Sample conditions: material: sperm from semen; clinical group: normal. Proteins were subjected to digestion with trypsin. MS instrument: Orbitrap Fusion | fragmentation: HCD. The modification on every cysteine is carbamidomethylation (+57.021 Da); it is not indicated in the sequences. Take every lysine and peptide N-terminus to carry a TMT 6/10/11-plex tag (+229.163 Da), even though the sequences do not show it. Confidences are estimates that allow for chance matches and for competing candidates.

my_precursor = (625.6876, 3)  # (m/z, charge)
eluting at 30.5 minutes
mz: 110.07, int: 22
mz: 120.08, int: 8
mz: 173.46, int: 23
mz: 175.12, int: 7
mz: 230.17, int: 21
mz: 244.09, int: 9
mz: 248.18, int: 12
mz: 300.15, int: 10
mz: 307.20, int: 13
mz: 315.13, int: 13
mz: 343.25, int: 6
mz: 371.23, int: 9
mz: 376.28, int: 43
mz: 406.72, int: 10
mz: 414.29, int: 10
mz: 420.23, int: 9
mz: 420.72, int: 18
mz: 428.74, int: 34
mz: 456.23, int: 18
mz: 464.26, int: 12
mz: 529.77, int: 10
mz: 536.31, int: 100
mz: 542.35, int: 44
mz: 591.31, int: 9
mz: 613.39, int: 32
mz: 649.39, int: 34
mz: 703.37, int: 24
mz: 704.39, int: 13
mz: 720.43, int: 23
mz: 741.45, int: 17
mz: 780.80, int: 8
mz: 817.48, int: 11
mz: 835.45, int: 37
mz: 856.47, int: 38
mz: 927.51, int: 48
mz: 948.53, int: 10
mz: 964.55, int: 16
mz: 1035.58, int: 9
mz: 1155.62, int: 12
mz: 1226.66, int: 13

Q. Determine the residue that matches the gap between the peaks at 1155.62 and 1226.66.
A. The gap amounts to 71.04; the matching residue is alanine (A) at residue mass 71.04.

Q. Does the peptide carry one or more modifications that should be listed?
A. The answer is no.

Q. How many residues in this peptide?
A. The peptide is 13 residues long.

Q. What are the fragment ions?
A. y2 at 536.31 | b7 at 927.51 | b3 at 542.35 | y1 at 376.28 | b6 at 856.47 | y5 at 835.45 | y3 at 649.39 | b4 at 613.39 | y4 at 720.43 | intact tag at 230.17 | b5 at 741.45 | b10 at 1226.66 | int. AQD at 315.13 | b9 at 1155.62 | y6 at 948.53 | b2 at 414.29 | int. DAL at 300.15 | int. QD at 244.09 | b1 at 343.25

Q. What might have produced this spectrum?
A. LAQAQDALDALCK (confidence 99%)

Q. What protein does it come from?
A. Tektin-2 (TEKT2, Q9UIF3), residues 356 to 368.

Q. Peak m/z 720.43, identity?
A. The ion y4 gives the peak at m/z 720.43; it corresponds to the last 4 residues (ALCK), charge 1+.

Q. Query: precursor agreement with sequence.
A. Calculation gives m/z 625.6852, hence an error of +3.9 ppm.